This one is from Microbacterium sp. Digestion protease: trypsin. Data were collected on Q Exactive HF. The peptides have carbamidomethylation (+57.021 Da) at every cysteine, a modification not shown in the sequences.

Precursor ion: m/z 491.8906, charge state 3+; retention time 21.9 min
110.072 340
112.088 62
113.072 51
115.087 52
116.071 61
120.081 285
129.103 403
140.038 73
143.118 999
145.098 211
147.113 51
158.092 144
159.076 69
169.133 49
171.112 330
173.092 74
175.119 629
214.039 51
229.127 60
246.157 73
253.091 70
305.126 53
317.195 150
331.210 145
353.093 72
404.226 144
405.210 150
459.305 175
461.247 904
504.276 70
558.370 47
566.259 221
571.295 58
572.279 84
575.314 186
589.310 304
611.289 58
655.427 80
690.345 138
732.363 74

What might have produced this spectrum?
HDLEAM[Oxidation]ADAVTER - high

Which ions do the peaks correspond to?
110.07 is H immonium | 112.09 is R-NH3 immonium | 158.09 is y1-NH3 | 175.12 is y1 | 253.09 is b2 | 405.21 is y3 | 504.28 is y4 | 566.26 is b5 | 575.31 is y5 | 611.29 is y11 2+ | 690.35 is y6

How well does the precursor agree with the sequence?
The m/z calculates to 491.8928, so the error is -4.5 ppm.

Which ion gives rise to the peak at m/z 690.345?
m/z: 690.345 | Ion: y6 | Description: the last 6 residues (DAVTER), charge 1+

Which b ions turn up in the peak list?
b2 and b5.

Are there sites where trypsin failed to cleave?
No.